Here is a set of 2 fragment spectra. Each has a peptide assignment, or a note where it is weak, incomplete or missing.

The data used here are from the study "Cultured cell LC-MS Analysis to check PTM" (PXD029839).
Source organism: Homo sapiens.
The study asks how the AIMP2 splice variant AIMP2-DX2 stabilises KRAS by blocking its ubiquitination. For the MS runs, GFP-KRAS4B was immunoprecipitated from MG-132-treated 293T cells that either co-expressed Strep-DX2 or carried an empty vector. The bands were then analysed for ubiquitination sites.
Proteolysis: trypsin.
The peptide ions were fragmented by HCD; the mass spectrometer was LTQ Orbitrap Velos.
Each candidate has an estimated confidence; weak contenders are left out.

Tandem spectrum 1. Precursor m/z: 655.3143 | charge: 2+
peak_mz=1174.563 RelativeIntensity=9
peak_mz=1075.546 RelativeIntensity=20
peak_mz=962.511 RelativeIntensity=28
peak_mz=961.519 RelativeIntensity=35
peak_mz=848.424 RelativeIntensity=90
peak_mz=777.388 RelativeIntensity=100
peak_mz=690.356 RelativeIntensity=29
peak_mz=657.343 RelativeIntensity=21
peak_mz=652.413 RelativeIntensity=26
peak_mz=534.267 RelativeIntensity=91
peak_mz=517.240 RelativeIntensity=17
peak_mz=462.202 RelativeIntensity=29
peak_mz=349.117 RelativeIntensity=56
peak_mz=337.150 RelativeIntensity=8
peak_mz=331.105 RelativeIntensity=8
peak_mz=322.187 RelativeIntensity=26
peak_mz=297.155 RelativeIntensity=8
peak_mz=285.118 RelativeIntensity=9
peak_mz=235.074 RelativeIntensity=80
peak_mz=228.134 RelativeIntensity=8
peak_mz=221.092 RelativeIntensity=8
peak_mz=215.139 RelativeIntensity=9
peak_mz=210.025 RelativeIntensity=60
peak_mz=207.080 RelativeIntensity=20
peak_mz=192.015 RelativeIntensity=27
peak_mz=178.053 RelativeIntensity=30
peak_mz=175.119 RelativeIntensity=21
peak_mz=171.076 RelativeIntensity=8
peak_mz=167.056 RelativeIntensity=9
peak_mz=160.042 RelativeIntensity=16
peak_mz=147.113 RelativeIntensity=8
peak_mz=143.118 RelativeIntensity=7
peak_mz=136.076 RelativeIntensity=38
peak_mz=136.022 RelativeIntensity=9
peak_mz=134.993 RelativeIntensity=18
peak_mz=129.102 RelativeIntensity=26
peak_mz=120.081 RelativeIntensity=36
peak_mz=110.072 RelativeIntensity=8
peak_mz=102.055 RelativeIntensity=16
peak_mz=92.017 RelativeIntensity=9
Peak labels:
- 322.19: y2 +RF
- 534.27: y4 +PD
- 690.36: y6 +GV
- 777.39: y7 +S
- 848.42: y8 +A
- 1075.55: y10 +NL
- 235.07: b2 +M[+15.9949]S
- 349.12: b3 +N
- 462.20: b4 +L
- 517.24: y4-17
- 171.08: b2-64
- 285.12: b3-64
- 331.11: b3-18
- 207.08: a2
- 228.13: int(NL)
- 120.08: imm F
Leading candidate: M[+15.9949]SNLASGVPDRF (very high, 99%)
Molecular formula: C55H88N16O19S | Cleavage: one end was not made by the enzyme

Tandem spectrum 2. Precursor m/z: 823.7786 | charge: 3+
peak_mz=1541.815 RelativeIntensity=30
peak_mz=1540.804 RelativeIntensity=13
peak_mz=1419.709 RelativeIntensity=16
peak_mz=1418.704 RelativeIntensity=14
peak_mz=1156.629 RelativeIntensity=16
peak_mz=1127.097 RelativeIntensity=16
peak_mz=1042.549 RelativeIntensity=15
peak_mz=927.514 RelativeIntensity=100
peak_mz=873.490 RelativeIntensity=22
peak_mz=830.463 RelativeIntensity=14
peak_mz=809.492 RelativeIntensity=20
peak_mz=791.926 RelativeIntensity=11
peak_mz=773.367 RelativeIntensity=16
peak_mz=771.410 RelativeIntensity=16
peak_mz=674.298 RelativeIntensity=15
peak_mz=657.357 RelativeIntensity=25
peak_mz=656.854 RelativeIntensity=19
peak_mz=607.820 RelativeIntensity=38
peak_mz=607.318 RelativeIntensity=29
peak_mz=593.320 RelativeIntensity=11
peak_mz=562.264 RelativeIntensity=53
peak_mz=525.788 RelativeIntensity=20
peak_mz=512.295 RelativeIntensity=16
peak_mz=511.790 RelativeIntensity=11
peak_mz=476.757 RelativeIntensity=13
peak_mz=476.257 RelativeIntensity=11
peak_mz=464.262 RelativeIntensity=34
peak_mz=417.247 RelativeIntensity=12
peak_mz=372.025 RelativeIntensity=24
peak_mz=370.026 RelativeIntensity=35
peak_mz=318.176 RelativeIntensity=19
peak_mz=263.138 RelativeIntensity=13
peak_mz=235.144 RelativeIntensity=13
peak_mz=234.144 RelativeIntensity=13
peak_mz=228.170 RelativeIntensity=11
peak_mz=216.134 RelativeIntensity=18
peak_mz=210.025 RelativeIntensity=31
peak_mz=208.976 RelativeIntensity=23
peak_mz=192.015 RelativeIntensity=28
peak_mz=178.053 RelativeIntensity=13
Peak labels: nothing assigned
Leading candidate: no confident match